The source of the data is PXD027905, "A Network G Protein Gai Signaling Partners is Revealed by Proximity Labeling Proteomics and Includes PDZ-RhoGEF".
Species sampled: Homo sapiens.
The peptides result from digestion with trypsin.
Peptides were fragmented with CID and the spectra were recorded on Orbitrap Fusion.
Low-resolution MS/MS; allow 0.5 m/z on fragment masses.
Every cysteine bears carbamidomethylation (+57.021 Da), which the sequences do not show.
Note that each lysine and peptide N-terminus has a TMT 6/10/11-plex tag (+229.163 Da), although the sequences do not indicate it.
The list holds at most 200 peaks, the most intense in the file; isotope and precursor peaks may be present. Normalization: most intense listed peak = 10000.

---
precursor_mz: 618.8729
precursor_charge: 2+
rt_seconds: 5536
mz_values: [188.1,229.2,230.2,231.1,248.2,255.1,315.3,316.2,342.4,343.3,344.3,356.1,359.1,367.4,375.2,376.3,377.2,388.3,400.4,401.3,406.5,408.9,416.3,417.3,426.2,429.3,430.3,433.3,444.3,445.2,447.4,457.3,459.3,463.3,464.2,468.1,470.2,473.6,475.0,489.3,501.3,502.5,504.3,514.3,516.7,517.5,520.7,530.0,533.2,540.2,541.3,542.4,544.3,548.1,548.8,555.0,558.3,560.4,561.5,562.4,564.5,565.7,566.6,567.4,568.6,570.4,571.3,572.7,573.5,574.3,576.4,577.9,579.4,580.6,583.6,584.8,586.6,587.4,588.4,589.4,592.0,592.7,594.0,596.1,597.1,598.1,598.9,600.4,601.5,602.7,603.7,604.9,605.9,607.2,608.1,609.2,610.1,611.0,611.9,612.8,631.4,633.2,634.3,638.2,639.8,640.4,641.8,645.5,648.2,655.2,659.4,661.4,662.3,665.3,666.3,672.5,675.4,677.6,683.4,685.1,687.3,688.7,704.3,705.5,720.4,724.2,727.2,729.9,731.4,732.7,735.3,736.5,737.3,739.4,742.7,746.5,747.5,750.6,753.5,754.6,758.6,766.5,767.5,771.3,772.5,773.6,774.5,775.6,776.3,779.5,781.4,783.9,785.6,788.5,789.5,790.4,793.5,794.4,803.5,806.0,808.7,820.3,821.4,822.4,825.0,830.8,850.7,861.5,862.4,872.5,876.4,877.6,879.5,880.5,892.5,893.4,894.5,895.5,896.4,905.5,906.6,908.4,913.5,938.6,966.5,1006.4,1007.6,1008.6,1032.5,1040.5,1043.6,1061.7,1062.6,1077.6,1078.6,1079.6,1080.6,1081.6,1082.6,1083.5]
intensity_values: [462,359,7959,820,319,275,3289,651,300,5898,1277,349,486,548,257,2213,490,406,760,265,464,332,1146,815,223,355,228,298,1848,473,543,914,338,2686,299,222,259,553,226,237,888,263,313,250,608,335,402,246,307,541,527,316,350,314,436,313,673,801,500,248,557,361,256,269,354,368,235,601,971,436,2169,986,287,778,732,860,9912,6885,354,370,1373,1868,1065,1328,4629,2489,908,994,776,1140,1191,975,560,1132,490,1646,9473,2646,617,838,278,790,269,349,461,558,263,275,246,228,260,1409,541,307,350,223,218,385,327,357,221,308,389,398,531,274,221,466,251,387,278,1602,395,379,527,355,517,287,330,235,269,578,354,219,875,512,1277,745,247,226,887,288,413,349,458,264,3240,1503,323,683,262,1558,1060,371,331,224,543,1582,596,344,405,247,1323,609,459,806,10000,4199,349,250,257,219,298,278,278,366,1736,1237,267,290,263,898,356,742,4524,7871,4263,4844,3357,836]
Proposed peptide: ITGCLSK
Probability correct: 0.99
Other candidates: none found
PTMs: only the fixed ones; Formula: C48[13C]8H99N11[15N]2O15S; Backbone bonds with an ion: 6 of 6; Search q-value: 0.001; Protein: Dedicator of cytokinesis protein 4 (DOCK4, Q8N1I0); Location: 597-603
Peak identities: 315.3 = a1, 343.3 = b1, 376.3 = y1, 377.2 = y1+i, 416.3 = a2, 444.3 = b2, 463.3 = y2, 464.2 = y2+i, 501.3 = b3, 502.5 = b3+i, 576.4 = y3, 610.1 = precursor-H2O^2, 661.4 = b4, 662.3 = b4+i, 736.5 = y4, 737.3 = y4+i, 774.5 = b5, 775.6 = b5+i, 793.5 = y5, 794.4 = y5+i, 861.5 = b6, 862.4 = b6+i, 894.5 = y6, 895.5 = y6+i